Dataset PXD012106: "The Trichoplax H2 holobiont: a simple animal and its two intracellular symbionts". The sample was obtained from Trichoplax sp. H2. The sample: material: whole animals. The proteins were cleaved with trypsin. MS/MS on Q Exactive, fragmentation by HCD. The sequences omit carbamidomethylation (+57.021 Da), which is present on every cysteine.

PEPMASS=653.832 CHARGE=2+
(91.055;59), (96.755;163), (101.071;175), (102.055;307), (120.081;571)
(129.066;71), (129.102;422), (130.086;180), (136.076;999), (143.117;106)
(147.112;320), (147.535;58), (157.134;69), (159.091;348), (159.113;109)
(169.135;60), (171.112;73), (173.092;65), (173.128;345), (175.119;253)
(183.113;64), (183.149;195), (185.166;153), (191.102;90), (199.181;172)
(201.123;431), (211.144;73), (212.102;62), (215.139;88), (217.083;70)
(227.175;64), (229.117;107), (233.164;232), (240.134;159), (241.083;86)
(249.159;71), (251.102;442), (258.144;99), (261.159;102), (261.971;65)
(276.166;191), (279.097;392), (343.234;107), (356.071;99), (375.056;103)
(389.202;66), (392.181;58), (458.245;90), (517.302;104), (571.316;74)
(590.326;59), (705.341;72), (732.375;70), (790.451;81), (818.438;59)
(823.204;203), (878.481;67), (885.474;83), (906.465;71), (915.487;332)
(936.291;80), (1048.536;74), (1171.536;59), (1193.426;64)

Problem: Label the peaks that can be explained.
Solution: 136.076 imm. Y | 175.119 y1 | 251.102 a2 | 276.166 y2 | 279.097 b2 | 392.181 b3 | 458.245 y8++ | 590.326 y5 | 818.438 y7 | 915.487 y8

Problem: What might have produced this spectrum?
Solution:
  DYLPLDVTNTR, good, 90%